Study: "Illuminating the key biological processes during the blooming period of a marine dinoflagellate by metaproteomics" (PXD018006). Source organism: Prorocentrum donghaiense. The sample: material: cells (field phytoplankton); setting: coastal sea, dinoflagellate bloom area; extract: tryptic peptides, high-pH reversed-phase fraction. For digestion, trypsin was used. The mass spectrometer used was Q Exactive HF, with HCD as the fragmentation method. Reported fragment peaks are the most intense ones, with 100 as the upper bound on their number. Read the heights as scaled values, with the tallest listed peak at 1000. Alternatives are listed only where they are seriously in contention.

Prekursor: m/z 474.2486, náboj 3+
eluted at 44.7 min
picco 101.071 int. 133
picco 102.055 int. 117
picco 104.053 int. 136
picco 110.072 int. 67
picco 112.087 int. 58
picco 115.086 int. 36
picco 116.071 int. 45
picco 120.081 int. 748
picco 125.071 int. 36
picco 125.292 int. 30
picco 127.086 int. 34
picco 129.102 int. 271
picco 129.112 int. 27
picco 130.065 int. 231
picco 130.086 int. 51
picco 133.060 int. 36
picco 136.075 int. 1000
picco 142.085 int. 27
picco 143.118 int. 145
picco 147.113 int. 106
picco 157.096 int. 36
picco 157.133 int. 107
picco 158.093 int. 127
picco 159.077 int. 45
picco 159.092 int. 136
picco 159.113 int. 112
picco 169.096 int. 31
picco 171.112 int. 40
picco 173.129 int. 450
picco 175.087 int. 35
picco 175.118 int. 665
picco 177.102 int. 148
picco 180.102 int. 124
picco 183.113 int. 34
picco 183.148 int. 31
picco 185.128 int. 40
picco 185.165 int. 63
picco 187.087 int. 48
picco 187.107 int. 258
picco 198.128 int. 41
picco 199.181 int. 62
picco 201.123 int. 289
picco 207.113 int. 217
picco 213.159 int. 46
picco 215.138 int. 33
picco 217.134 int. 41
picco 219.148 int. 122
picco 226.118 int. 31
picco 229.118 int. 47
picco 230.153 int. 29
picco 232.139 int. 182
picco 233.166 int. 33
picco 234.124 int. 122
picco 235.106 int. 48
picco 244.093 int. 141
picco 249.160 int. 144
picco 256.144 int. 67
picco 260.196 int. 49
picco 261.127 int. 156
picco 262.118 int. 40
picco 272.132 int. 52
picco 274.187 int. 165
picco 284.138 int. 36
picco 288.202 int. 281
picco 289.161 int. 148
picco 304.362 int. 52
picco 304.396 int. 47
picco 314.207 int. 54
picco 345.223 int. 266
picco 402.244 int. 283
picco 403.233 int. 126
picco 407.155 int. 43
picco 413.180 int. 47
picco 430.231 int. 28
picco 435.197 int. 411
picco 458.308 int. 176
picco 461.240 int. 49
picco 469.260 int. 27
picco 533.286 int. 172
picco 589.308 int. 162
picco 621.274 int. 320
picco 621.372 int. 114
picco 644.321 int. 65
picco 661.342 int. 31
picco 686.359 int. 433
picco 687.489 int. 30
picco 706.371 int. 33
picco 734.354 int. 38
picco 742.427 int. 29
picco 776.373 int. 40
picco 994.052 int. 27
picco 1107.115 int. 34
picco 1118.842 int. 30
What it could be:
* TVLM[Oxidation]LADQMINR - confident, 99%
Theoretical neutral mass: 1419.7214 Da; Precursor error: +1.8 ppm; Neutral mass: 1419.724 Da
Interpreted peaks: 175.12 is y1, 289.16 is y2, 402.24 is y3, 533.29 is y4, 661.34 is y5, 776.37 is y6, 201.12 is b2, 314.21 is b3, 461.24 is b4, 158.09 is y1-NH3, 272.13 is y2-NH3, 644.32 is y5-NH3, 183.11 is b2-H2O, 173.13 is a2, 101.07 is Q immonium, 104.05 is M immonium, 112.09 is R-NH3 immonium, 129.11 is R immonium